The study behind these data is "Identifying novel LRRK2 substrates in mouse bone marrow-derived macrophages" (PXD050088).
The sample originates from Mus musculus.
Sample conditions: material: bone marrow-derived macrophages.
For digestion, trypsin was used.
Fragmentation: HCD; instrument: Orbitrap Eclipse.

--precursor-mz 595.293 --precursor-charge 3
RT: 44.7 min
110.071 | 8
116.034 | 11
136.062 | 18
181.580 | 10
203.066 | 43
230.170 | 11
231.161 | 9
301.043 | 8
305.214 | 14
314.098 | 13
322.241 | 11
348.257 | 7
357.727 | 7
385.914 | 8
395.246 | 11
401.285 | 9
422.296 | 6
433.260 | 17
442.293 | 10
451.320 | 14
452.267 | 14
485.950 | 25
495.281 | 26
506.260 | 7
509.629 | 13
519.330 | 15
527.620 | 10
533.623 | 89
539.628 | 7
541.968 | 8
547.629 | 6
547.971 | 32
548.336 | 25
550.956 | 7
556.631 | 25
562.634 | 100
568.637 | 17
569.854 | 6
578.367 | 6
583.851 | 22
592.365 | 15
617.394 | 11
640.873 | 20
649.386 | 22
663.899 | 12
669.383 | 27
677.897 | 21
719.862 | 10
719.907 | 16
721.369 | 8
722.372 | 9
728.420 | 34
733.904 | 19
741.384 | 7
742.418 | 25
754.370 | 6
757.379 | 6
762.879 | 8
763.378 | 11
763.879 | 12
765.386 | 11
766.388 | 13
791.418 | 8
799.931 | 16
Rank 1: [TMTpro]-RLIRGPGENGEDS[Phospho] 0.99
Mods: a TMTpro tag on the N-terminus and phosphorylation on S13; Formula: C64[13C]7H120N21[15N]2O28P; Calculated monoisotopic mass: 1782.8586 Da; Bonds covered: 7 of 12; Protein's organism: Mus musculus; Observed mass: 1782.857 Da
Explained peaks: 203.066 [y2-H3PO4]; 231.161 [b1++]; 301.043 [y2]; 305.214 [intact tag]; 422.296 [b4++]; 442.293 [b5-NH3++]; 519.330 [b7-NH3++]; 562.634 [precursor-H3PO4+++]; 583.851 [b8-NH3++]; 592.365 [b8++]; 640.873 [b9-NH3++]; 649.386 [b9++]; 669.383 [b10-NH3++]; 677.897 [b10++]; 733.904 [b11-NH3++]; 742.418 [b11++]; 791.418 [b12-NH3++]; 799.931 [b12++]